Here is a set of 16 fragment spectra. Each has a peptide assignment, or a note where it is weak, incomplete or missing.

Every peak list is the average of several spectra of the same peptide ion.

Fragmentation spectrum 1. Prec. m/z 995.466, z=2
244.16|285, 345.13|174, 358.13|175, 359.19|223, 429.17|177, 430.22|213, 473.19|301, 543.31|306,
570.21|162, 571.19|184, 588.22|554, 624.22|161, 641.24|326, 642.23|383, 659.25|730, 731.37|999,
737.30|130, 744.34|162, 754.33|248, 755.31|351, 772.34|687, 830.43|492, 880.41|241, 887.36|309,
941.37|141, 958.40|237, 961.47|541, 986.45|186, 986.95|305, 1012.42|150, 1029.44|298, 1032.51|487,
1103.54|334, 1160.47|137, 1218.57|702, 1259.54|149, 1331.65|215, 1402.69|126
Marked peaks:
ion	m/z
y2 +PK	244.16
y3 +D	359.19
y4 +A	430.22
y5 +L	543.31
y7 +GM	731.37
y8 +V	830.43
y9 +M	961.47
y10 +A	1032.51
y11 +A	1103.54
y12 +D	1218.57
y13 +I	1331.65
y14 +A	1402.69
y17^2 +NQD	880.41
b3 +TEN	345.13
b4 +Q	473.19
b5 +D	588.22
b6 +A	659.25
b7 +I	772.34
b8 +D	887.36
b9 +A	958.40
b10 +A	1029.44
b11 +M	1160.47
b12 +V	1259.54
b5-18	570.21
b5-17	571.19
b6-18	641.24
b6-17	642.23
b7-18	754.33
b7-17	755.31
b9-17	941.37
b10-17	1012.42
a7	744.34
precursor-18^2	986.45
precursor-17^2	986.95
int. NQD	358.13
int. NQDA	429.17
Hits:
  TENQDAIDAAMVGMLADPK (prob. 0.99)
Modifications: none
Share of listed intensity explained: 98%

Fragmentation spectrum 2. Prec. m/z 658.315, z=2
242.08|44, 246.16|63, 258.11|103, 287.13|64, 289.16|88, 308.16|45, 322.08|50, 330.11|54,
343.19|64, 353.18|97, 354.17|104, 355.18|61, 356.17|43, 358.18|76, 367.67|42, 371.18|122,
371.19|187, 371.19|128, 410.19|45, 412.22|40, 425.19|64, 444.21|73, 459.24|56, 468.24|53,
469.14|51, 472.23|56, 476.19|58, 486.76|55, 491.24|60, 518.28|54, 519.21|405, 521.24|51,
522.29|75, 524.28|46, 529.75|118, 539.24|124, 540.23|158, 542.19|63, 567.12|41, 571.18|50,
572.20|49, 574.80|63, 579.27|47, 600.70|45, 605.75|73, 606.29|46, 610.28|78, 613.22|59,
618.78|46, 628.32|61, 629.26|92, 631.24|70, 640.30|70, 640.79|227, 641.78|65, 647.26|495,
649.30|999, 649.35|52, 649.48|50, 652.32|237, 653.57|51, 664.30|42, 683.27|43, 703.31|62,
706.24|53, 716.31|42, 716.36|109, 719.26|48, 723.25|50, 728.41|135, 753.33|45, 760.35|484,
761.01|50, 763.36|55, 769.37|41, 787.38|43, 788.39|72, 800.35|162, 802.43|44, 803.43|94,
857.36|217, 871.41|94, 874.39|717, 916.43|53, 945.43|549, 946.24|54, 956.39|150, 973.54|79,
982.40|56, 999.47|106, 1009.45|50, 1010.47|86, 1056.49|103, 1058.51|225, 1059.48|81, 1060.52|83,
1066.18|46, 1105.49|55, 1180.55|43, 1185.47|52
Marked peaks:
ion	m/z
y2 +NR	289.16
y4 +DD	519.21
y5 +Q	647.26
y6 +L	760.35
y7 +N	874.39
y8 +A	945.43
y9 +I	1058.51
y9^2	529.75
b2 +QE	258.11
b3 +I	371.19
y5-18	629.26
y7-17	857.36
y9-17^2	521.24
b3-18	353.18
b3-17	354.17
b4-17	425.19
b5-17	539.24
b6-17	652.32
b9-18	1009.45
precursor-18^2	649.30
Hits:
  QEIANLQDDNR (prob. 0.99)
Modifications: none
Share of listed intensity explained: 50%

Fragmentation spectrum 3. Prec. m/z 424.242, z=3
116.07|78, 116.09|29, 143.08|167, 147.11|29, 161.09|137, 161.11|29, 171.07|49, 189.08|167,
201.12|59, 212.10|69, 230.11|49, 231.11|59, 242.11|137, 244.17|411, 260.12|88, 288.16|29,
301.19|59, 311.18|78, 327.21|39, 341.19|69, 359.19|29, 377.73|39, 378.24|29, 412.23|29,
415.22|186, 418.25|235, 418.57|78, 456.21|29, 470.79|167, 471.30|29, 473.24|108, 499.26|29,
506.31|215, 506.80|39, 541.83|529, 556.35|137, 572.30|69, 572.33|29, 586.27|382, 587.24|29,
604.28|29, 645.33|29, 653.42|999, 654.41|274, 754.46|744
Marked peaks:
ion	m/z
y1 +K	147.11
y3 +PG	301.19
y5 +VR	556.35
y6 +P	653.42
y6^2	327.21
y7 +T	754.46
y7^2	377.73
y9^2 +SV	470.79
y10^2 +A	506.31
y11^2 +A	541.83
b2 +ST	189.08
b3 +A	260.12
b2-18	171.07
b3-18	242.11
b6-18	499.26
a2	161.09
precursor-18^3	418.25
precursor-17^3	418.57
int. AA	143.08
int. VT	201.12
int. SVT	288.16
y7^2 13C	378.24
y6 13C	654.41
Hits:
  STAASVTPVRPGK (prob. 0.99)
Modifications: none
Share of listed intensity explained: 70%

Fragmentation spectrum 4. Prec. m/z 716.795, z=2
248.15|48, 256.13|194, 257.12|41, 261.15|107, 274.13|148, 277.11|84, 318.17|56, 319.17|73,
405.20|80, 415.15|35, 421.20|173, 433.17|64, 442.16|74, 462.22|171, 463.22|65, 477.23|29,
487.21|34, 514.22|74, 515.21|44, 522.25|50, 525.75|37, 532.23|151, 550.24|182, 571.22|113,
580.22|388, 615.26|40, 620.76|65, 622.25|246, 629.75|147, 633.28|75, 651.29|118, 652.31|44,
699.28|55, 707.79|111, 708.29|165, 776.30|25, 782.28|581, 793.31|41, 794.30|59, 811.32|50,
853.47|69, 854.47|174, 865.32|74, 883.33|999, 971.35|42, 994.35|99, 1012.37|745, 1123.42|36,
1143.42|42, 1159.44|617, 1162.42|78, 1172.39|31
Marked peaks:
ion	m/z
y3 +GGK	261.15
y4 +G	318.17
y5 +S	405.20
y6 +G	462.22
y7 +C[Carbamidomethyl]	622.25
y8 +C[Carbamidomethyl]	782.28
y9 +T	883.33
y9^2	442.16
y10 +E	1012.37
y11 +F	1159.44
y11^2	580.22
y12^2 +V	629.75
b3 +SSV	274.13
b4 +F	421.20
b5 +E	550.24
b6 +T	651.29
b7 +C[Carbamidomethyl]	811.32
b8 +C[Carbamidomethyl]	971.35
y9-18	865.32
y9-18^2	433.17
y10-18	994.35
y11-18^2	571.22
y12-18^2	620.76
b3-18	256.13
b5-18	532.23
b6-18	633.28
b7-18	793.31
a5	522.25
precursor-18^2	707.79
int. FE	277.11
int. SVFE	463.22
int. VFET	477.23
b3-18 13C	257.12
precursor-18^2 13C	708.29
Hits:
  SSVFETC[Carbamidomethyl]C[Carbamidomethyl]GSGGGK (prob. 0.99)
Modifications: carbamidomethylation on C7 and carbamidomethylation on C8
Share of listed intensity explained: 86%

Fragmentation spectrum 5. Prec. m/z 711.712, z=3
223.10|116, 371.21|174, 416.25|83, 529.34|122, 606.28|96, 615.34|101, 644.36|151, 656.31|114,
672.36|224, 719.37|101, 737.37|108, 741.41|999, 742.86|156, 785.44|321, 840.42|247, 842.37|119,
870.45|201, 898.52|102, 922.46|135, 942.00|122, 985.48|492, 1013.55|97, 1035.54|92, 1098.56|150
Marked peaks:
ion	m/z
y3 +LQR	416.25
y4 +L	529.34
y5 +D	644.36
y6 +P	741.41
y6^2	371.21
y7 +E	870.45
y8 +D	985.48
y9 +L	1098.56
y17^2	942.00
b6	737.37
b9 +GAG	922.46
b10 +L	1035.54
b5-18	606.28
b6-18	719.37
a2	223.10
int. PIYIGA	615.34
Hits:
  SYPIYIGAGLLDEPDLLQR (prob. 0.99)
Modifications: none
Share of listed intensity explained: 70%

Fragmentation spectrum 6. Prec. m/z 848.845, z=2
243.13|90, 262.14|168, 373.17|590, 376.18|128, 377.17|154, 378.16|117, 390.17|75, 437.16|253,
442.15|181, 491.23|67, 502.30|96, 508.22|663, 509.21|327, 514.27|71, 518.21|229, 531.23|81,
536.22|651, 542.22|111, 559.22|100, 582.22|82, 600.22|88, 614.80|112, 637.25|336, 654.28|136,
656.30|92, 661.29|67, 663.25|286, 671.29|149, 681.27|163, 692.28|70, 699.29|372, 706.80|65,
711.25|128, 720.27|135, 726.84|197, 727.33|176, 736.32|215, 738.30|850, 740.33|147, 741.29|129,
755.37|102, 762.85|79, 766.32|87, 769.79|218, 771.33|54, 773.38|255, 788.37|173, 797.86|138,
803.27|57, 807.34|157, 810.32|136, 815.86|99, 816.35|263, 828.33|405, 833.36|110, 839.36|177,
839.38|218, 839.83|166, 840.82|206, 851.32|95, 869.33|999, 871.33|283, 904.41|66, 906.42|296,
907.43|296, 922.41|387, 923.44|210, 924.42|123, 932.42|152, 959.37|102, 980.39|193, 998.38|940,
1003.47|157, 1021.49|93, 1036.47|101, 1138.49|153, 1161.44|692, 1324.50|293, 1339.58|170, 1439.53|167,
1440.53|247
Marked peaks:
ion	m/z
y2 +SR	262.14
y3 +D	377.17
y5 +EM	637.25
y6 +T	738.30
y7 +M	869.33
y8 +E	998.38
y9 +Y	1161.44
y10 +Y	1324.50
y11 +D	1439.53
y11^2	720.27
y12^2 +V	769.79
b4	373.17
b5 +Y	536.22
b6 +Y	699.29
b7 +E	828.33
b8 +M	959.37
y7-18	851.32
y11-18^2	711.25
b5-18	518.21
b6-18	681.27
b7-18	810.32
a6	671.29
precursor-18^2	839.83
int. VDY	378.16
int. DYY	442.15
y11 13C	1440.53
Hits:
  SAVDYYEMTEMDSR (prob. 0.99)
Modifications: none
Share of listed intensity explained: 50%

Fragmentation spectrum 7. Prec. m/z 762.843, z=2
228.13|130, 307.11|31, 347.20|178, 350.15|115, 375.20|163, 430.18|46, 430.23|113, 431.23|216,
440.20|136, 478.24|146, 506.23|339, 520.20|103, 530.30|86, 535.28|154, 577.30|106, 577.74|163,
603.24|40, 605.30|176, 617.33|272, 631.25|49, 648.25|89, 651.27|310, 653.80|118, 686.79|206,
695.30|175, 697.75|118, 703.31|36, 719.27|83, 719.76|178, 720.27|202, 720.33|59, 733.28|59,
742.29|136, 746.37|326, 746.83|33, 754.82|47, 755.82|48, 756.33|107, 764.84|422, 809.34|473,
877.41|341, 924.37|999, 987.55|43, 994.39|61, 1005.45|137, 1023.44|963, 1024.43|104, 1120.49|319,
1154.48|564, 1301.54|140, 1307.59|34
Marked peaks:
ion	m/z
y4	431.23
y5 +V	530.30
y6 +S	617.33
y7 +E	746.37
y8 +M	877.41
y9 +Q	1005.45
y10 +D	1120.49
y12^2 +SV	653.80
b5	520.20
b6 +Q	648.25
int. SVDQ	430.18
Hits:
  SMSVDQMESVAQGR (prob. 0.99)
Modifications: none
Share of listed intensity explained: 21%

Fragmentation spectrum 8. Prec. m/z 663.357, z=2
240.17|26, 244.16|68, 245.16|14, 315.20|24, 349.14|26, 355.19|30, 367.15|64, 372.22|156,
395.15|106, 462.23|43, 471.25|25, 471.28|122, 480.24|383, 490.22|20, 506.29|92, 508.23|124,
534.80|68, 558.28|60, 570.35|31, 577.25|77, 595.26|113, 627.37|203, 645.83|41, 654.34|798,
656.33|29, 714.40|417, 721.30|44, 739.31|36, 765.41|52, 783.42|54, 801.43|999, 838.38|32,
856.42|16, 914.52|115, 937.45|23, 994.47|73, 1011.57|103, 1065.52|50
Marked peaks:
ion	m/z
y2 +PK	244.16
y3 +A	315.20
y4 +G	372.22
y5 +V	471.28
y6 +V	570.35
y7 +G	627.37
y8 +S	714.40
y9 +S	801.43
y10 +I	914.52
y11 +P	1011.57
y11^2	506.29
y12^2 +G	534.80
y4-17	355.19
y9-18	783.42
b4-17	395.15
b5-17	508.23
b6-17	595.26
b8-17	739.31
b9-17	838.38
b10-17	937.45
b11-17	994.47
precursor-18^2	654.34
y2 13C	245.16
Hits:
  QEGPISSGVVGAPK (prob. 0.99)
Modifications: none
Share of listed intensity explained: 80%

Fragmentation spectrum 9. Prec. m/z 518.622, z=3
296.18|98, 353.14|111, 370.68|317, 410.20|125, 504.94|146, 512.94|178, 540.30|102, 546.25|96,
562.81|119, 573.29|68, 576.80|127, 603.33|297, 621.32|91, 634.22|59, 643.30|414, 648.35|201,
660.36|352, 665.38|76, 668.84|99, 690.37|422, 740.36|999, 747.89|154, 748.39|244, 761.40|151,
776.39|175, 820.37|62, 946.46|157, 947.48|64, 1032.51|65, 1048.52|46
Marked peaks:
ion	m/z
y5	603.33
y6 +G	660.36
y7 +T	761.40
y9 +GQ	946.46
y12^2 +PPT	621.32
b6	665.38
b13^2	690.37
b2-17	296.18
b6-17	648.35
b7-17	776.39
precursor-17^3	512.94
y9 13C	947.48
Hits:
  RRPPTGQTGTVLDR (prob. 0.99)
Modifications: none
Share of listed intensity explained: 40%

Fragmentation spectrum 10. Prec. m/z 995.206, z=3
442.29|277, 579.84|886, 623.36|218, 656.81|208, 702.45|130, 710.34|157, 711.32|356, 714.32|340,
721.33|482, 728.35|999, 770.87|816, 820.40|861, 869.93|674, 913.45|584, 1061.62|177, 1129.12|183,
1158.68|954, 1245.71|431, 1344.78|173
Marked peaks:
ion	m/z
y4	442.29
y6 +FL	702.45
y9 +PYV	1061.62
y10 +P	1158.68
y10^2	579.84
y11 +S	1245.71
y11^2	623.36
y12 +V	1344.78
b7	728.35
b7-18	710.34
b7-17	711.32
Hits:
  TLNEGNVPSSDVVEVVVSPPYVFLPVVK (prob. 0.90)
Modifications: none
Share of listed intensity explained: 53%

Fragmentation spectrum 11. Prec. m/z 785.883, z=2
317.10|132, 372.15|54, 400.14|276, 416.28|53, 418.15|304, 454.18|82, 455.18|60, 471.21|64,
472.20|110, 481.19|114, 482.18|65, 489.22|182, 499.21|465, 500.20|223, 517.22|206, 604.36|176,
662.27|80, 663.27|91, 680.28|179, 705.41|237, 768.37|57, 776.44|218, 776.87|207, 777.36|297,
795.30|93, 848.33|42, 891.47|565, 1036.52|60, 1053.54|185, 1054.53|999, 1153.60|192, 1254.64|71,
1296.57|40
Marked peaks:
ion	m/z
y4	416.28
y6 +ST	604.36
y7 +T	705.41
y8 +A	776.44
y9 +N[Deamidated]	891.47
y10 +Y	1054.53
y11 +V	1153.60
y12 +T	1254.64
b3 +SN[Deamidated]N	317.10
b4 +T	418.15
b5 +V	517.22
b6 +Y	680.28
b7 +N[Deamidated]	795.30
y10-18	1036.52
b4-18	400.14
b5-18	499.21
b6-18	662.27
b8-18	848.33
a5	489.22
precursor-18^2	776.87
precursor-17^2	777.36
b5-18 13C	500.20
Hits:
  SN[Deamidated]NTVYN[Deamidated]ATSTGIVK (prob. 0.55)
  SNN[Deamidated]TVYN[Deamidated]ATSTGIVK (prob. 0.45)
Same sequence; the site is what is uncertain.

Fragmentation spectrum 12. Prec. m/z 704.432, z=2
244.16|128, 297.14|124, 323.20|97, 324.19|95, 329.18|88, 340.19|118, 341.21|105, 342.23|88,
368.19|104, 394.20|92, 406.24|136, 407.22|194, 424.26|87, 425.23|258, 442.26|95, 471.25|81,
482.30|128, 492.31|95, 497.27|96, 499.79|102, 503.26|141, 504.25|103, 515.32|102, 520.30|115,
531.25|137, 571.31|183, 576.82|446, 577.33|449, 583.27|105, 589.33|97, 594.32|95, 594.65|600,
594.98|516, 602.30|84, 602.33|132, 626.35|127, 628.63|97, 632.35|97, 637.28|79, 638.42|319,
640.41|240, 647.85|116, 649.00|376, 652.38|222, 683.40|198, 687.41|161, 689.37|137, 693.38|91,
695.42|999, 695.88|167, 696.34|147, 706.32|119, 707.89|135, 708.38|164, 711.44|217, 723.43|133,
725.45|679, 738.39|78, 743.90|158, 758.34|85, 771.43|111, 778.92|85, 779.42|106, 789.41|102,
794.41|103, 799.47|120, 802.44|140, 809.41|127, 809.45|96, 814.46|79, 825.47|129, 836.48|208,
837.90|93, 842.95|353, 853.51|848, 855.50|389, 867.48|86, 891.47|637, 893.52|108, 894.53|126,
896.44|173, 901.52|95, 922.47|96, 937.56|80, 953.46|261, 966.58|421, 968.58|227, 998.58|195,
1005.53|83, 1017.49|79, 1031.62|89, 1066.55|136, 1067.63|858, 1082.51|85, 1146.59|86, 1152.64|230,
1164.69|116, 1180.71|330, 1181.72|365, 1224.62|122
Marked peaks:
ion	m/z
y2 +PK	244.16
y6	638.42
y7 +S	725.45
y8 +Q	853.51
y9 +L	966.58
y10 +T	1067.63
y11 +L	1180.71
b3 +QVL	341.21
b4 +T	442.26
b6 +LQ	683.40
b8 +SP	867.48
b11 +IAL	1164.69
y8-17	836.48
b3-18	323.20
b3-17	324.19
b4-18	424.26
b4-17	425.23
precursor-18^2	695.42
int. LQS	329.18
int. PIALP	492.31
y11 13C	1181.72
Hits:
  QVLTLQSPIALPK (prob. 0.99)
Modifications: none
Share of listed intensity explained: 34%

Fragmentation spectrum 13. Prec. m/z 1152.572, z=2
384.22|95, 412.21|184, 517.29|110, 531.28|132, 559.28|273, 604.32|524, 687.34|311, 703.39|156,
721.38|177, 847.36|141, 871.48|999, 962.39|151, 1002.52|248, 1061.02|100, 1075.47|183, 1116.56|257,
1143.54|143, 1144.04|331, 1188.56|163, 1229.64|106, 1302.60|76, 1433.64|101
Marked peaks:
ion	m/z
y4	517.29
y5 +S	604.32
y6 +V	703.39
y8 +PA	871.48
y9 +M	1002.52
y10 +N	1116.56
y11 +L	1229.64
b4	412.21
b5 +F	559.28
b6 +Q	687.34
b7 +C[Carbamidomethyl]	847.36
b8 +D	962.39
b9 +L	1075.47
b10 +L	1188.56
b11 +N	1302.60
b12 +M	1433.64
a4	384.22
a5	531.28
precursor-17^2	1144.04
Hits:
  SPNLFQC[Carbamidomethyl]DLLNMPAVSQLEK (prob. 0.99)
Modifications: carbamidomethylation on C7
Share of listed intensity explained: 92%

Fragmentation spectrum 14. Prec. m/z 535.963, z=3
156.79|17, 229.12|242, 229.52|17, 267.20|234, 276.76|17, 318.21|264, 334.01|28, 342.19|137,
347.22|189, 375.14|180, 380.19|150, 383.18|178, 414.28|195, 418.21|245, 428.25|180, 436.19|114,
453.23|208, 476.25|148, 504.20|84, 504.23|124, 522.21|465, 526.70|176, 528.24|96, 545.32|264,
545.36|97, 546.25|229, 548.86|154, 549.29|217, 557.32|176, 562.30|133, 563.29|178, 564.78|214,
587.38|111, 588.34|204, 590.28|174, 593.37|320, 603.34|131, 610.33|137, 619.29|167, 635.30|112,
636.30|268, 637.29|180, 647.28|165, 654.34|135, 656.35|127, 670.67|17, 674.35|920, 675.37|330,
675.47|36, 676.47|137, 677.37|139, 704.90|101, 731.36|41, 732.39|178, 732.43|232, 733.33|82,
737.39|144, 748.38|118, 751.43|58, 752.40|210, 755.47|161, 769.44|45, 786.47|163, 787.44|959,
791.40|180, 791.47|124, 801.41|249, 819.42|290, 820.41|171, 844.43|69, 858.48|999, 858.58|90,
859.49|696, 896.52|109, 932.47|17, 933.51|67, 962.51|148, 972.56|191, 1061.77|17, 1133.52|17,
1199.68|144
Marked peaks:
ion	m/z
y5	545.32
y6 +E	674.35
y7 +L	787.44
y8 +A	858.48
y11 +DLL	1199.68
b5	522.21
b6 +L	635.30
b7 +L	748.38
b8 +A	819.42
b9 +L	932.47
y6-18	656.35
y7-18	769.44
y14-17^2	751.43
b5-18	504.20
b8-18	801.41
int. DLL	342.19
y6 13C	675.37
b8 13C	820.41
Hits:
  STAFDLLALEDLLGK (prob. 0.99)
Modifications: none
Share of listed intensity explained: 36%

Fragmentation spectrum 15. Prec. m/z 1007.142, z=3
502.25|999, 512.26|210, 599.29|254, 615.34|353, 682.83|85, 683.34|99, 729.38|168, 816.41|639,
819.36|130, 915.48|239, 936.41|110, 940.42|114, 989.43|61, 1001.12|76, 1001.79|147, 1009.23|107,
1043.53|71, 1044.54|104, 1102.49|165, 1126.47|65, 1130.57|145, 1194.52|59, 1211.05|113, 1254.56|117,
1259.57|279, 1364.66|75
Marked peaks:
ion	m/z
y4	502.25
y5 +L	615.34
y6 +N	729.38
y7 +S	816.41
y8 +V	915.48
y9 +Q	1043.53
y10 +S	1130.57
y12 +SF	1364.66
y12^2	682.83
y23^2	1211.05
y24^2 +S	1254.56
b5	512.26
b6 +S	599.29
b9 +PED	940.42
b11 +DA	1126.47
precursor-18^3	1001.12
y12^2 13C	683.34
Hits:
  SLPDVSPEDDASAQGSVSFSQVSNLPTER (prob. 0.90)
Modifications: none
Share of listed intensity explained: 77%

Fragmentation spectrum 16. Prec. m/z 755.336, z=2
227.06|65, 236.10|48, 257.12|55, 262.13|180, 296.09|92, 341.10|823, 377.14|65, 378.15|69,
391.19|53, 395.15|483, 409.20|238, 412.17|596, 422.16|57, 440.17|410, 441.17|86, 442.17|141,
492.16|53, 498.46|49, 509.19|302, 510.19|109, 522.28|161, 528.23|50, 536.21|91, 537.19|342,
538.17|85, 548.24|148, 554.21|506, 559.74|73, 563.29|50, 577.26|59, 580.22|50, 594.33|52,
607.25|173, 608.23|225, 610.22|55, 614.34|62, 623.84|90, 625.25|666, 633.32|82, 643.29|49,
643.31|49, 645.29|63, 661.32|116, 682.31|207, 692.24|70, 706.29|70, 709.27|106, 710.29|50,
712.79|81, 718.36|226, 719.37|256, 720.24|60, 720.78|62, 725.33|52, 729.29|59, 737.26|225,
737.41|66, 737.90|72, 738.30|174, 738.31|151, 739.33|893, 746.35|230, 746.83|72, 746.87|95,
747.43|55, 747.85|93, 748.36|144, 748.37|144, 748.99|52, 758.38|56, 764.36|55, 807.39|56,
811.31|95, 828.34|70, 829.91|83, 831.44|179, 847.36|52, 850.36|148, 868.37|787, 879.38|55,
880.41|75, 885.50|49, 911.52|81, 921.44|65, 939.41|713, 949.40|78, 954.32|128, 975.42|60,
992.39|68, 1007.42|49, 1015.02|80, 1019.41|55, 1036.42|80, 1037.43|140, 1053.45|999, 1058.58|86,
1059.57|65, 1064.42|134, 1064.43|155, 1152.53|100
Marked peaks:
ion	m/z
y2 +DK	262.13
y3 +F	409.20
y4 +L	522.28
y5 +C[Carbamidomethyl]	682.31
y6 +G	739.33
y7 +E	868.37
y8 +A	939.41
y9 +N	1053.45
y10 +V	1152.53
b8	828.34
y3-18	391.19
y7-18	850.36
y9-17	1036.42
b2-17	227.06
b3-17	341.10
b4-17	440.17
b5-17	554.21
b6-17	625.25
b8-17	811.31
int. C[Carbamidomethyl]LFD	536.21
b4-17 13C	441.17
Hits:
  QN[Deamidated]NVNAEGC[Carbamidomethyl]LFDK (prob. 0.80)
  QNN[Deamidated]VNAEGC[Carbamidomethyl]LFDK (prob. 0.15)
Same sequence; the site is what is uncertain.

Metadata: Source species: Zea mays. Fragmentation | CID.